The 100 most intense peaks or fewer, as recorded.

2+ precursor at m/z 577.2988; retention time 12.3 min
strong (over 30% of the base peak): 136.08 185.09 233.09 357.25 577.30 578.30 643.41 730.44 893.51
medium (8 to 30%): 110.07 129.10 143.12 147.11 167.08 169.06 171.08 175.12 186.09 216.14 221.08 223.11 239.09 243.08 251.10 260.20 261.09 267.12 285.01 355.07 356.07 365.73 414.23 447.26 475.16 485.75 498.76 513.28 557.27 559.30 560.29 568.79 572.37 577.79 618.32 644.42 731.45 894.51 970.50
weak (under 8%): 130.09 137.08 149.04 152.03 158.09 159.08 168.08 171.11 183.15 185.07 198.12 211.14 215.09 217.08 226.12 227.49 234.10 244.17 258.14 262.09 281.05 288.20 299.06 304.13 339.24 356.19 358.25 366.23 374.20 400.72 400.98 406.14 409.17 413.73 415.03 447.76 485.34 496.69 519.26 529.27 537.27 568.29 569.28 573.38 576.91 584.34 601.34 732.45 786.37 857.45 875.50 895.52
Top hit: EMYSASKPLK
Probability: 99%
Modifications: none
Formula: C51H84N12O16S
Precursor error: -1.6 ppm
Protein: Adenosylhomocysteinase (AHCY, Q3MHL4)
Position in protein: 37-46
Organism: Bos taurus
Precursor neutral mass: 1152.583 Da
Fragment assignments: 129.10 -> y1-H2O; 130.09 -> y1-NH3; 136.08 -> immonium Y; 137.08 -> immonium Y iso1; 147.11 -> y1; 159.08 -> internal-SA; 183.15 -> internal-PL-CO; 198.12 -> internal-SK-H2O; 211.14 -> internal-PL; 216.14 -> internal-SK; 223.11 -> internal-YS-CO; 233.09 -> a2; 234.10 -> a2 iso1; 243.08 -> b2-H2O; 251.10 -> internal-YS; 260.20 -> y2; 261.09 -> b2; 262.09 -> b2 iso1; 339.24 -> y3-H2O; 357.25 -> y3; 365.73 -> y7++; 366.23 -> y7++ iso1; 374.20 -> internal-SASK; 406.14 -> b3-H2O; 409.17 -> internal-YSAS; 447.26 -> y8++; 447.76 -> y8++ iso1; 485.34 -> y4; 568.29 -> precursor-H2O++; 572.37 -> y5; 573.38 -> y5 iso1; 577.30 -> precursor++; 643.41 -> y6; 644.42 -> y6 iso1; 730.44 -> y7; 731.45 -> y7 iso1; 732.45 -> y7 iso2; 875.50 -> y8-H2O; 893.51 -> y8; 894.51 -> y8 iso1; 895.52 -> y8 iso2

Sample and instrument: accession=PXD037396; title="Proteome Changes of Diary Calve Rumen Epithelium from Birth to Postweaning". In terms of species, the sample is from Bos taurus. Recorded for this sample: strain: Holstein; material: rumen epithelium. The digesting enzyme was trypsin. Instrument = Q Exactive HF; fragmentation = HCD.